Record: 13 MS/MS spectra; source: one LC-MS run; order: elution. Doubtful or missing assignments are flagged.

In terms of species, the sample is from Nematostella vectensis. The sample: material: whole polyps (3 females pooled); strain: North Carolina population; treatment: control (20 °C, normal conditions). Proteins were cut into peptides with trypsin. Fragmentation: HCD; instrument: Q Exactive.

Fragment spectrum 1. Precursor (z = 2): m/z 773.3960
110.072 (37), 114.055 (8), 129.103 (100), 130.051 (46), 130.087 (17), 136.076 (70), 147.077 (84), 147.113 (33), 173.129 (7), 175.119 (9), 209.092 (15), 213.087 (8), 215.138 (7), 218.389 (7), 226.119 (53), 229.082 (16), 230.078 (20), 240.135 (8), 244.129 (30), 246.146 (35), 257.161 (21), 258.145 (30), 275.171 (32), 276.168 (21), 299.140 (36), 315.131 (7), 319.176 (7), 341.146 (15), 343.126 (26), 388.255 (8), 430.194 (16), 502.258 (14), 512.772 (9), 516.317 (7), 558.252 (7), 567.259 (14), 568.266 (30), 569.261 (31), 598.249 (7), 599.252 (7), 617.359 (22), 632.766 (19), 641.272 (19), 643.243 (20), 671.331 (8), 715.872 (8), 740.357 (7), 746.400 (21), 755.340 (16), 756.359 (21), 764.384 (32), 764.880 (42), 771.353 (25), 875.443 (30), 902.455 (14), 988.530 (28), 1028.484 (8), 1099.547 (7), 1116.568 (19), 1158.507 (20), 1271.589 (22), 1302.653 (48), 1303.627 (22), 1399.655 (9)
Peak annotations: 147.113 y1+, 275.171 y2+, 388.255 y3+, 516.317 y4+, 617.359 y5+, 746.400 y6+, 875.443 y7+, 988.530 y8+, 1116.568 y9+, 1302.653 y11+, 715.872 y12++, 244.129 b2+, 430.194 b4+, 558.252 b5+, 671.331 b6+, 1158.507 b10+, 1271.589 b11+, 1399.655 b12+, 129.103 y1-H2O+, 130.087 y1-NH3+, 257.161 y2-H2O+, 258.145 y2-NH3+, 1099.547 y9-NH3+, 226.119 b2-H2O+, 764.384 p-H2O++, 764.880 p-NH3++, 315.131 internal GEQ
Top hit: DKGEQLEETQIQK - 99%
Precursor mass error: +6.0 ppm
Order not fixed by the main ion series: G3-E4

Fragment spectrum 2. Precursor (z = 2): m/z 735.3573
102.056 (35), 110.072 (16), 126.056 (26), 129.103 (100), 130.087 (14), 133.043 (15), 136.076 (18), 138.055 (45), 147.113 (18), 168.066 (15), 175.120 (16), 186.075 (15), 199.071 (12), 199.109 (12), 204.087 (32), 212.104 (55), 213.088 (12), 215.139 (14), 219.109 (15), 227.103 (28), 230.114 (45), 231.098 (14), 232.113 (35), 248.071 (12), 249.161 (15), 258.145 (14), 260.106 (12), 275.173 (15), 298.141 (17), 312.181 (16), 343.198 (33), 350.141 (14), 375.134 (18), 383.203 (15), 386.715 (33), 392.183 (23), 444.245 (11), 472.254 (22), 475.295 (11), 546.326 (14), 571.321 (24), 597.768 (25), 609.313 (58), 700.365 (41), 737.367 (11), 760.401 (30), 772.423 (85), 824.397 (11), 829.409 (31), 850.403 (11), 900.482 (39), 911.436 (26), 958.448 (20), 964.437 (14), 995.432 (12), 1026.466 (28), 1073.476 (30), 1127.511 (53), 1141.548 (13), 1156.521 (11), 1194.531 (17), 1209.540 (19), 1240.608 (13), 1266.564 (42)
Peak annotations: 147.113 y1+, 964.437 y9+, 850.403 b8+, 1209.540 b11+, 129.103 y1-H2O+, 130.087 y1-NH3+, 227.103 b2-NH3+, 136.076 Y immonium
Top hit: KDYVTGDAPDFNK - 80% or KDVYTGDAPDFNK - 5%

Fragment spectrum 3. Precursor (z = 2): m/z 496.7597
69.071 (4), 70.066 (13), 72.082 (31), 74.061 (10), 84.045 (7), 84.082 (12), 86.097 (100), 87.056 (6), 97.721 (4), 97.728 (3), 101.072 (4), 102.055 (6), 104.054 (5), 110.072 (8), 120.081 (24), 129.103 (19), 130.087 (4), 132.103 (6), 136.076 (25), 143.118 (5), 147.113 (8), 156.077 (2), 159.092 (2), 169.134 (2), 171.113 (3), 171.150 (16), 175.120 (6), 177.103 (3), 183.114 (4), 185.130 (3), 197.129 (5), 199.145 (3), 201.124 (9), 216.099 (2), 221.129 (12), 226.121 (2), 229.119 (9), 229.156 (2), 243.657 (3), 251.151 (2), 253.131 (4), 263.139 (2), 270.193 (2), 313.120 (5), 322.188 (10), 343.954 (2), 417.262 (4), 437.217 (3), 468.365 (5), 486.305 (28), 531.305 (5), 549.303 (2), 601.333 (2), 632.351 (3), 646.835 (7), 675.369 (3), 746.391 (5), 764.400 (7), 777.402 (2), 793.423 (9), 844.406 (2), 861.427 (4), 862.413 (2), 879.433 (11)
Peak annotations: 175.120 y1+, 486.305 y4+, 243.657 y4++, 601.333 y5+, 764.400 y6+, 879.433 y7+, 229.119 b2+, 270.193 y2-H2O+, 746.391 y6-H2O+, 201.124 a2+, 70.066 P immonium, 74.061 T immonium, 86.097 L/I immonium, 136.076 Y immonium
Top hit: IDYDPTIR - 95%
Precursor mass error: +7.4 ppm
Order not fixed by the main ion series: P5-I7

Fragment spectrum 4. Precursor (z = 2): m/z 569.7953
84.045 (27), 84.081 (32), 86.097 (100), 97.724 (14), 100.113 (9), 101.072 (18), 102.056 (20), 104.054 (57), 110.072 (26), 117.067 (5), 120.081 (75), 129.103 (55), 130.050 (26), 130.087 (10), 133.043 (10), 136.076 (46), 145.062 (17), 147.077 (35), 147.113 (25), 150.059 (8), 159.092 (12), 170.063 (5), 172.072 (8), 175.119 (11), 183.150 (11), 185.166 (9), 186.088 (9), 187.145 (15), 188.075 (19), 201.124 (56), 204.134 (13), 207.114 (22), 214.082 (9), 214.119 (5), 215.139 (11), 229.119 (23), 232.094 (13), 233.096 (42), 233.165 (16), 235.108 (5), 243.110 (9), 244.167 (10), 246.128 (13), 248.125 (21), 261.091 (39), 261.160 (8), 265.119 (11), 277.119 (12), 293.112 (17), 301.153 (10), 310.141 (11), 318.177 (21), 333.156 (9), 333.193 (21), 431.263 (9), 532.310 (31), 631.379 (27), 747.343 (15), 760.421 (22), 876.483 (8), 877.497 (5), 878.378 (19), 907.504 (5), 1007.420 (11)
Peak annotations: 147.113 y1+, 204.134 y2+, 318.177 y3+, 431.263 y4+, 532.310 y5+, 631.379 y6+, 760.421 y7+, 145.062 b2+, 232.094 b3+, 129.103 y1-H2O+, 130.087 y1-NH3+, 301.153 y3-NH3+, 214.082 b3-H2O+, 117.067 a2+, 84.045 E-H2O immonium, 84.081 K-NH3 immonium, 86.097 L/I immonium, 102.056 E immonium, 120.081 F immonium
Top hit: SGSFEVTINGK - 99%
Precursor mass error: +8.3 ppm
Order not fixed by the main ion series: S1-G2

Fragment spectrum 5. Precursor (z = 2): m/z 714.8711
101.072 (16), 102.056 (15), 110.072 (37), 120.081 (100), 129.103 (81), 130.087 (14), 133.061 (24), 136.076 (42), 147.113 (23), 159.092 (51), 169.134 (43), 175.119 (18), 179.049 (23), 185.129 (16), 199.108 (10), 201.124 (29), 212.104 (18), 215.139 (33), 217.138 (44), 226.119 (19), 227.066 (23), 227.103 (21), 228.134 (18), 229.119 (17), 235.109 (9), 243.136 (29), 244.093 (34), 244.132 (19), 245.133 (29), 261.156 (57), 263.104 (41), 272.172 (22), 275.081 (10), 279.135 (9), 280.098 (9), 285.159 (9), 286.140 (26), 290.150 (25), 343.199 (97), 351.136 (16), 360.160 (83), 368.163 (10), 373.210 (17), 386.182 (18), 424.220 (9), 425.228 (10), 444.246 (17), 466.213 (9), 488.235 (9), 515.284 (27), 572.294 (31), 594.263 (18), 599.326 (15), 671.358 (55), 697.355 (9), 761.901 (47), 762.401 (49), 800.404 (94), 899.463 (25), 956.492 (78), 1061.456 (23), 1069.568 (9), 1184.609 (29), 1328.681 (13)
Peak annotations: 175.119 y1+, 272.172 y2+, 599.326 y6+, 800.404 y8+, 899.463 y9+, 956.492 y10+, 1069.568 y11+, 1184.609 y12+, 245.133 b2+, 360.160 b3+, 217.138 a2+, 226.119 internal GVS-H2O, 244.132 internal GVS, 286.140 internal DLG, 101.072 Q immonium
Top hit: LMDLGVSNGAQAPR - 99%
Precursor mass error: +6.0 ppm
Order not fixed by the main ion series: L1-M2, S7-N8, G9-A12

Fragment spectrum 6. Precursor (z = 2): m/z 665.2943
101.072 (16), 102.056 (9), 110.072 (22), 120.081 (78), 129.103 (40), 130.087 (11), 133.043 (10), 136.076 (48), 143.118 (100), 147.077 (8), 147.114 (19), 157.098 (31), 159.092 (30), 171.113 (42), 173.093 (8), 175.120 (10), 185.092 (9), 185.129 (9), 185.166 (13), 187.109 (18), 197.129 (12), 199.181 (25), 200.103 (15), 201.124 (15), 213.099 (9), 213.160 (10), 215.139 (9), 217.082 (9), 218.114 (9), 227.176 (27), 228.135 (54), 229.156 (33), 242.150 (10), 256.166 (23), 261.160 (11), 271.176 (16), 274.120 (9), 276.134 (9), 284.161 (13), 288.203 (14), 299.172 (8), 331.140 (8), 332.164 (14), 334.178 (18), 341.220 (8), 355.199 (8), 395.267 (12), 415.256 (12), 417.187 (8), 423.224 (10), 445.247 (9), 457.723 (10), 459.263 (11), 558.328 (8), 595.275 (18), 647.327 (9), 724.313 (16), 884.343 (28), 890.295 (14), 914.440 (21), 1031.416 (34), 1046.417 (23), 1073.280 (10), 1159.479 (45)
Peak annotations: 147.114 y1+, 423.224 y3+, 595.275 y5+, 724.313 y6+, 884.343 y7+, 1031.416 y8+, 1159.479 y10+, 171.113 b2+, 228.135 b3+, 299.172 b4+, 129.103 y1-H2O+, 130.087 y1-NH3+, 143.118 a2+, 271.176 a4+, 242.150 internal IGA, 276.134 internal GAF, 102.056 E immonium, 120.081 F immonium, 133.043 C(cam) immonium
Top hit: GIGAFC[Carbamidomethyl]EGDFEK - 99%
Precursor mass error: +2.5 ppm
Order not fixed by the main ion series: G1-I2, G8-D9, F10-E11

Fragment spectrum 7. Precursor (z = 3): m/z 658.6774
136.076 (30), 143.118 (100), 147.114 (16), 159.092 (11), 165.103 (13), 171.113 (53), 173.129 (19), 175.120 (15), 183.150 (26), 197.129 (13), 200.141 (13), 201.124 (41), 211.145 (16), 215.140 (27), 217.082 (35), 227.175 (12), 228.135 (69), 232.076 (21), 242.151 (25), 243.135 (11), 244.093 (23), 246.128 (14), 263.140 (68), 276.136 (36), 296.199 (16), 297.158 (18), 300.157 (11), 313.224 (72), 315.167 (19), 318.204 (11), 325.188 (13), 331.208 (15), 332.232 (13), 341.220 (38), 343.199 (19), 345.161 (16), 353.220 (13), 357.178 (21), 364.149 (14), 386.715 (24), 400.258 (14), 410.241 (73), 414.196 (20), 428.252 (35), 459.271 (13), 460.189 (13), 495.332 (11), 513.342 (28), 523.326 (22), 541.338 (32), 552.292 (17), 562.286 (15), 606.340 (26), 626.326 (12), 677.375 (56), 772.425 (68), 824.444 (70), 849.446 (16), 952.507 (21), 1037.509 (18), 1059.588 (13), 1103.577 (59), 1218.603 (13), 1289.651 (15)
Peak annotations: 147.114 y1+, 332.232 y3+, 562.286 y5+, 772.425 y7+, 386.715 y7++, 1103.577 y10+, 552.292 y10++, 1218.603 y11+, 1289.651 y12+, 171.113 b2+, 228.135 b3+, 341.220 b4+, 1037.509 b11-H2O+, 143.118 a2+, 200.141 a3+, 313.224 a4+, 242.151 internal GLA, 300.157 internal LAD, 345.161 internal LAC[Carbamidomethyl], 460.189 internal C[Carbamidomethyl]LAD
Top hit: AVGLAC[Carbamidomethyl]LADPSFPIDDGKK - 99%
Precursor mass error: +8.9 ppm
Order not fixed by the main ion series: A1-V2, A5-L7, P10-F12, P13-I14, G17-K18

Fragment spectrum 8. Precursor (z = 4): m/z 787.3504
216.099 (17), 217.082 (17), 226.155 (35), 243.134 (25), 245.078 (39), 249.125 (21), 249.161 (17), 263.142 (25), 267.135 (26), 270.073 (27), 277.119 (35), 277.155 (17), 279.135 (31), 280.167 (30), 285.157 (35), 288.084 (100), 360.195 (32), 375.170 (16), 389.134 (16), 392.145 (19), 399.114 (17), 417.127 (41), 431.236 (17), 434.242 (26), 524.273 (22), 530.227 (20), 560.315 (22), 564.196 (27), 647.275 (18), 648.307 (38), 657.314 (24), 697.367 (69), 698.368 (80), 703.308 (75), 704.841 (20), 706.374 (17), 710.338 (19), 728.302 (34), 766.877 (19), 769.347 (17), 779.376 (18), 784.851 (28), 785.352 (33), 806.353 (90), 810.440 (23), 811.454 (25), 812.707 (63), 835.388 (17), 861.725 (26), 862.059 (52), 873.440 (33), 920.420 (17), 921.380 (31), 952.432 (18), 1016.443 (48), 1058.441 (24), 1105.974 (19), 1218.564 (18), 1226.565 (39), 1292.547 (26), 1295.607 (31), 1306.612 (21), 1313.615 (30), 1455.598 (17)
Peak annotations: 434.242 y3+, 806.353 y6+, 921.380 y7+, 1058.441 y8+, 1292.547 y10+, 1455.598 y11+, 728.302 y11++, 784.851 y12++, 1105.974 y18++, 1218.564 y20++, 812.707 y20+++, 861.725 y21+++, 288.084 b3+, 417.127 b4+, 564.196 b5+, 270.073 b3-H2O+, 399.114 b4-H2O+, 389.134 a4+, 392.145 internal DEF, 785.352 y12++ 13C, 862.059 y21+++ 13C
Top hit: DGDEFFPKDEQGNVLYAYHDPC[Carbamidomethyl]DTWK - 90%
Precursor mass error: +10.3 ppm
Order not fixed by the main ion series: D1-D3, P7-K8, D9-V14, A17-Y18, P21-D23, T24-K26

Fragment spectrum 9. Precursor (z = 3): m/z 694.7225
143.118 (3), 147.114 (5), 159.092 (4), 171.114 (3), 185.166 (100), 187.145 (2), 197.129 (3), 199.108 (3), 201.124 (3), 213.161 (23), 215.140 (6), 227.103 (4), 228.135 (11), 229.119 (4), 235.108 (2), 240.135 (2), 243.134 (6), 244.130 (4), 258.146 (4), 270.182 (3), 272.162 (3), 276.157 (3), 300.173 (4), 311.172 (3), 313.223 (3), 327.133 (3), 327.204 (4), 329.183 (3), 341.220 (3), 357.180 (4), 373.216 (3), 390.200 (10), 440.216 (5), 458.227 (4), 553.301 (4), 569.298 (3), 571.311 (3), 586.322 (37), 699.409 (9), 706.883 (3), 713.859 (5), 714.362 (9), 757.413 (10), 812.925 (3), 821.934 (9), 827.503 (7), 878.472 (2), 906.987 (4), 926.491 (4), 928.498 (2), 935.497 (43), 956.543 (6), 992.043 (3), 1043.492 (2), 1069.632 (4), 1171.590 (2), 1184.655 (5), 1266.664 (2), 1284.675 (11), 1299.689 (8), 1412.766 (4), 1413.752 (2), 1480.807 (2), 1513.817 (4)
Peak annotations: 147.114 y1+, 276.157 y2+, 390.200 y3+, 586.322 y5+, 699.409 y6+, 827.503 y7+, 956.543 y8+, 1069.632 y9+, 1184.655 y10+, 1299.689 y11+, 1412.766 y12+, 706.883 y12++, 1513.817 y13+, 757.413 y13++, 821.934 y14++, 878.472 y15++, 906.987 y16++, 935.497 y17++, 992.043 y18++, 213.161 b2+, 270.182 b3+, 327.204 b4+, 258.146 y2-H2O+, 569.298 y5-NH3+, 812.925 y14-H2O++, 926.491 y17-H2O++, 185.166 a2+, 143.118 internal IG-CO, 171.114 internal IG, 187.145 internal TL-CO, 197.129 internal PV, 201.124 internal LD-CO, 215.140 internal TL, 228.135 internal IGG, 229.119 internal LD, 243.134 internal LE, 311.172 internal PVN, 341.220 internal IGGL, 357.180 internal GGLE, 440.216 internal PVNE
Top hit: VIGGLETLDDLEKLPVNEK - 99%
Precursor mass error: +9.6 ppm
Order not fixed by the main ion series: P15-V16

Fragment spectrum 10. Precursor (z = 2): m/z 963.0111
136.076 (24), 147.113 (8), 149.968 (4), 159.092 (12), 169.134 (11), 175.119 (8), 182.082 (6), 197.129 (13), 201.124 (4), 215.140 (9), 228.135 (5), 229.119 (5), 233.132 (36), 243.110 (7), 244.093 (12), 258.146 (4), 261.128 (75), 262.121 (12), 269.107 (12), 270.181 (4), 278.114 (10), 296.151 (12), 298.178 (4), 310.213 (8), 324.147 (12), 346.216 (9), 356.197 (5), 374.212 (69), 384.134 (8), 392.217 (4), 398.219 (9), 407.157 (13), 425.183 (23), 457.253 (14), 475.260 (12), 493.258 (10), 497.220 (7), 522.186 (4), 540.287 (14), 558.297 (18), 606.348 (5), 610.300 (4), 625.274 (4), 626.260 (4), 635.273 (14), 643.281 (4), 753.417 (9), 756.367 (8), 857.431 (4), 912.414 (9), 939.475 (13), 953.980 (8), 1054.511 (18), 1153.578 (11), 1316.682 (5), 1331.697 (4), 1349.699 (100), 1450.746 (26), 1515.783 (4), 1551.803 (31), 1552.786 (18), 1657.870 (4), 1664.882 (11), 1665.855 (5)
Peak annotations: 147.113 y1+, 392.217 y4+, 493.258 y5+, 606.348 y6+, 753.417 y7+, 939.475 y9+, 1054.511 y10+, 1153.578 y11+, 1349.699 y13+, 1450.746 y14+, 1551.803 y15+, 1664.882 y16+, 261.128 b2+, 374.212 b3+, 475.260 b4+, 1331.697 y13-H2O+, 197.129 b2-CH4SO+, 310.213 b3-CH4SO+, 457.253 b4-H2O+, 558.297 b5-H2O+, 1515.783 b14-H2O+, 233.132 a2+, 346.216 a3+, 215.140 internal LT, 298.178 internal TPV
Top hit: M[Oxidation]LLTTPVVDGEFLTGSTK - 99%
Precursor mass error: +11.1 ppm
Order not fixed by the main ion series: M1-L2, P6-V7, G10-E11, G15-T17
Apparently also in the isolation window: MHDLIDNGVTVVENLEK/2 at m/z 963.49, with 269.107 b2+, 384.134 b3+, 497.220 b4+, 610.300 b5+, 1316.682 y12+, 1657.870 y15+

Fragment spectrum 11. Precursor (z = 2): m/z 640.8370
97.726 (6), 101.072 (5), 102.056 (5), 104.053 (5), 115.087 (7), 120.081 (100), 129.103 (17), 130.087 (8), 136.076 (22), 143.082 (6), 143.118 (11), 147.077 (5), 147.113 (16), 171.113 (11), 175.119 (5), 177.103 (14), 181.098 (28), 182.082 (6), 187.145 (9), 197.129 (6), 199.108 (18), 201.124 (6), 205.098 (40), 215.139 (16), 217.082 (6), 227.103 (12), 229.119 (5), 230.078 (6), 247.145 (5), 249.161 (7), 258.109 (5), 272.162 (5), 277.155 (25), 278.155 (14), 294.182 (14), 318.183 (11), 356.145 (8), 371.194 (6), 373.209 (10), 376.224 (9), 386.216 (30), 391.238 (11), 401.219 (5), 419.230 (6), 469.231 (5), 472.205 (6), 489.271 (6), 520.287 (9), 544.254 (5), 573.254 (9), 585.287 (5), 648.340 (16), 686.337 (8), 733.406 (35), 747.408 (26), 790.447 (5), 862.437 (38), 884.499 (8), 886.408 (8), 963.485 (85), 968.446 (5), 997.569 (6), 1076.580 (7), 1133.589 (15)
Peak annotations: 147.113 y1+, 278.155 y2+, 391.238 y3+, 520.287 y4+, 648.340 y5+, 747.408 y6+, 862.437 y7+, 963.485 y8+, 1076.580 y9+, 1133.589 y10+, 205.098 b2+, 318.183 b3+, 419.230 b4+, 129.103 y1-H2O+, 130.087 y1-NH3+, 401.219 b4-H2O+, 177.103 a2+, 143.118 internal GI-CO, 171.113 internal GI, 187.145 internal IT-CO, 197.129 internal IT-H2O, 215.139 internal IT, 217.082 internal TD, 258.109 internal QE, 272.162 internal GIT, 371.194 internal QEL, 472.205 internal DVQE, 101.072 Q immonium, 102.056 E immonium, 104.053 M immonium, 120.081 F immonium
Top hit: FGITDVQELMK - 99%
Precursor mass error: +8.8 ppm
Order not fixed by the main ion series: none

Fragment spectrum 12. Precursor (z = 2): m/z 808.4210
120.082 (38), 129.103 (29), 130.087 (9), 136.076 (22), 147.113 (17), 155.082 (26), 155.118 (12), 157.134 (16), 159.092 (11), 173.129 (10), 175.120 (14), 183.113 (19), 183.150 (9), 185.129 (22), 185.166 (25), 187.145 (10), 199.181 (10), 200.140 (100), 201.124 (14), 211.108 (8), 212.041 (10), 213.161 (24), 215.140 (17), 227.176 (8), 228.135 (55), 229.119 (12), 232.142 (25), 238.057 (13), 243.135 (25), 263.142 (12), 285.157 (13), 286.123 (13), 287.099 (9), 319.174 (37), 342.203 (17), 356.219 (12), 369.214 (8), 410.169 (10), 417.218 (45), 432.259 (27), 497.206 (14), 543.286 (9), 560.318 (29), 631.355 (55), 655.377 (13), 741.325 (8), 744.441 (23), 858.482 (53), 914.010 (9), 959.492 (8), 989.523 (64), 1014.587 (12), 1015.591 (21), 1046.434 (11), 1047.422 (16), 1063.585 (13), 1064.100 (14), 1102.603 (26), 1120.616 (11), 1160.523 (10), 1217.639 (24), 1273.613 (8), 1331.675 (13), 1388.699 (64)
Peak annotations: 175.120 y1+, 232.142 y2+, 319.174 y3+, 432.259 y4+, 560.318 y5+, 631.355 y6+, 744.441 y7+, 858.482 y8+, 989.523 y9+, 1102.603 y10+, 1217.639 y11+, 1331.675 y12+, 1388.699 y13+, 228.135 b2+, 285.157 b3+, 543.286 y5-NH3+, 211.108 b2-NH3+, 497.206 b5-NH3+, 741.325 b7-NH3+, 200.140 a2+, 157.134 internal LA-CO, 173.129 internal LS-CO, 183.113 internal LS-H2O, 185.129 internal LA, 201.124 internal LS, 229.119 internal DL, 287.099 internal GND
Top hit: NLGNDLMNLAQLSGR - 99%
Precursor mass error: +7.8 ppm
Order not fixed by the main ion series: N1-L2

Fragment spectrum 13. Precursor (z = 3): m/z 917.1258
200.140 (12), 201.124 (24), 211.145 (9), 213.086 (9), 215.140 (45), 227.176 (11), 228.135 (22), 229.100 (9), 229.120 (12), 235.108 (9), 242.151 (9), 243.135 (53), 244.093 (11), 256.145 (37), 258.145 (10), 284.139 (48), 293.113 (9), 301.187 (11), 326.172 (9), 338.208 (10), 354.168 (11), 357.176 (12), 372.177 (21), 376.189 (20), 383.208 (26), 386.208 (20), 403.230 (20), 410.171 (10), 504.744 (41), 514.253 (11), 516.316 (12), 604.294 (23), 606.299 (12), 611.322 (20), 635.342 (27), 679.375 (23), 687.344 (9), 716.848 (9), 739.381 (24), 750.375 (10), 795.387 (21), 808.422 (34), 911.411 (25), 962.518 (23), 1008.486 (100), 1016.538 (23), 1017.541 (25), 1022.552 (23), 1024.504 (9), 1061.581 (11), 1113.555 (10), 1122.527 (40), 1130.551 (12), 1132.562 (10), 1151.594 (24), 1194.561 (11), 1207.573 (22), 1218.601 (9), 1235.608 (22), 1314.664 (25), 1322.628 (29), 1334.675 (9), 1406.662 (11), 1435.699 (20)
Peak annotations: 403.230 y3+, 516.316 y4+, 679.375 y5+, 808.422 y6+, 1022.552 y8+, 1151.594 y9+, 1314.664 y10+, 1194.561 b12+, 1322.628 b13+, 1435.699 b14+, 258.145 y2-NH3+, 386.208 y3-NH3+
Top hit: IAVEGC[Carbamidomethyl]AHGALDQIYETLEYLQQK - 90%
Precursor mass error: +4.6 ppm
Order not fixed by the main ion series: I1-D12, T17-L18, Q22-K24